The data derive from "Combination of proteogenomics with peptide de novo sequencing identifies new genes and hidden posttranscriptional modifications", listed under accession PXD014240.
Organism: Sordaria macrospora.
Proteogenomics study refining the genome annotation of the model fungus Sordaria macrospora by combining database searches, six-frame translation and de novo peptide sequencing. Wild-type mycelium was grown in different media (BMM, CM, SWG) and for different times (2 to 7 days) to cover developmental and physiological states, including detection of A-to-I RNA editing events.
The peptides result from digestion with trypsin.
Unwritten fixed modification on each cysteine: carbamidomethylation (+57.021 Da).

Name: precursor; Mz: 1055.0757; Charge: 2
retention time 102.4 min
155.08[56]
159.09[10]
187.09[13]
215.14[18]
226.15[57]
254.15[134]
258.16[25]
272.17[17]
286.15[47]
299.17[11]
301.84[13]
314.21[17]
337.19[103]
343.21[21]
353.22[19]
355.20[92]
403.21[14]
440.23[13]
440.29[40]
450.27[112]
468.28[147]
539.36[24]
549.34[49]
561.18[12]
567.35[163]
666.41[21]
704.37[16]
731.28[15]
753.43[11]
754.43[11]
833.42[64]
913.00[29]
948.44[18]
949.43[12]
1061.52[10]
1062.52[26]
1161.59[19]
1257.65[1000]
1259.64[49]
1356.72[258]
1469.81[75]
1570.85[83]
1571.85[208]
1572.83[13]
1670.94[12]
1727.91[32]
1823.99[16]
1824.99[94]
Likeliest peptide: VWPGVTIVPVLDETSIMPR
Chance of being right: 99%
Mods: none
Formula: C97H157N23O27S
Calculated mass: 2108.1340 Da
Precursor error: +1.4 ppm
Bonds covered: 12 of 18
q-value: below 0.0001
From protein: F1-ATP synthase assembly protein (SMACR_01354, A0A8S8ZXD7)
Protein positions: 169-187
Measured neutral mass: 2108.137 Da
Order taken from the database: V1-W2, P3-G4, P9-V10, T14-I16, P18-R19
Annotated peaks: [(1257.65, "y11"), (1356.72, "y12"), (567.35, "int PGVTIV"), (468.28, "int PGVTI"), (254.15, "int PGV"), (355.20, "int PGVT"), (1570.85, "y14"), (1469.81, "y13"), (833.42, "y7"), (155.08, "int PG"), (286.15, "b2"), (258.16, "a2"), (215.14, "int TI"), (948.44, "y8"), (272.17, "y2"), (314.21, "int VTI"), (1823.99, "y17"), (704.37, "y6"), (403.21, "y3"), (440.23, "b4"), (753.43, "b7"), (159.09, "immonium W"), (1061.52, "y9")]